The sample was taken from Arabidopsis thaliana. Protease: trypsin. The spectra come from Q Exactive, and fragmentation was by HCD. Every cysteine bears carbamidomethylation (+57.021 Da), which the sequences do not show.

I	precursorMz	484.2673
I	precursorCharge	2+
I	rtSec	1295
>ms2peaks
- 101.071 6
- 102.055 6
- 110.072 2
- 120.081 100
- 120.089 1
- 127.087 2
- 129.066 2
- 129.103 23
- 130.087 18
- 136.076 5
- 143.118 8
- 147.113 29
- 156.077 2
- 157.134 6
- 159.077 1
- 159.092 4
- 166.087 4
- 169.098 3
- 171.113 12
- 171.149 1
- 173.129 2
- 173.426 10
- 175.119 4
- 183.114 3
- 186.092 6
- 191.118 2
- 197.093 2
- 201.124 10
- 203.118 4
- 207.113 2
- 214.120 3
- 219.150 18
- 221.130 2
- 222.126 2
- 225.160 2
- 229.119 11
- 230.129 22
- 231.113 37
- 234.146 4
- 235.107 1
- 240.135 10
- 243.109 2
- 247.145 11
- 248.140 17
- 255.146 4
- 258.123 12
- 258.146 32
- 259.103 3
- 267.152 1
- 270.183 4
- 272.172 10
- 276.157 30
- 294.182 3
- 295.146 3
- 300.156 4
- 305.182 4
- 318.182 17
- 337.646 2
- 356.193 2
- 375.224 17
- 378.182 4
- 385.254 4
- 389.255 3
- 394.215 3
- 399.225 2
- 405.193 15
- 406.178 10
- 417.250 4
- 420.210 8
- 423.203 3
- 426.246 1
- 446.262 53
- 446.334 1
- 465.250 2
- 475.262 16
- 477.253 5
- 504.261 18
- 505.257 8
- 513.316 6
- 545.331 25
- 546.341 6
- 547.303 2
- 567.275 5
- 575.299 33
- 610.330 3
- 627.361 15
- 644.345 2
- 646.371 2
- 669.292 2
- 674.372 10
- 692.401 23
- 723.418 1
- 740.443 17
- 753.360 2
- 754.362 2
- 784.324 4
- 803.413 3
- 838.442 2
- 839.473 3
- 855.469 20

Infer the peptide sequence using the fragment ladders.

The 2+ precursor at m/z 484.2673 corresponds to a neutral mass of 966.520 Da.

Here is the y series, read from the C-terminus and starting from water plus a proton (19.018):
y1 147.113: +128.095 = K
y2 276.157: +129.044 = E
y3 375.224: +99.067 = V
y4 446.262: +71.038 = A
y5 545.331: +99.069 = V
y6 692.401: +147.070 = F
y7 839.473: +147.072 = F
Intact peptide (MH+) less the final y ion: 128.05 = Q

The peptide matched here is QFFVAVEK; its mass is calculated as 966.517 Da.

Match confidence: confident
Ions assigned: 147.11 is y1 +K; 276.16 is y2 +E; 375.22 is y3 +V; 446.26 is y4 +A; 545.33 is y5 +V; 692.40 is y6 +F; 839.47 is y7 +F; 423.20 is b3 +QFF; 129.10 is y1-H2O; 130.09 is y1-NH3; 258.15 is y2-H2O; 258.12 is b2-H2O; 405.19 is b3-H2O; 406.18 is b3-NH3; 504.26 is b4-H2O; 575.30 is b5-H2O; 674.37 is b6-H2O; 803.41 is b7-H2O; 101.07 is a1; 248.14 is a2; 475.26 is prec-H2O^2; 143.12 is VA-CO internal; 171.11 is VA internal; 201.12 is VE-CO internal; 219.15 is FV-CO internal; 229.12 is VE internal; 247.15 is FV internal; 267.15 is FF-CO internal; 270.18 is VAV internal; 295.15 is FF internal; 300.16 is AVE internal; 318.18 is FVA internal; 394.22 is FFV internal; 399.23 is VAVE internal; 417.25 is FVAV internal; 465.25 is FFVA internal; 102.06 is imm(E); 120.08 is imm(F)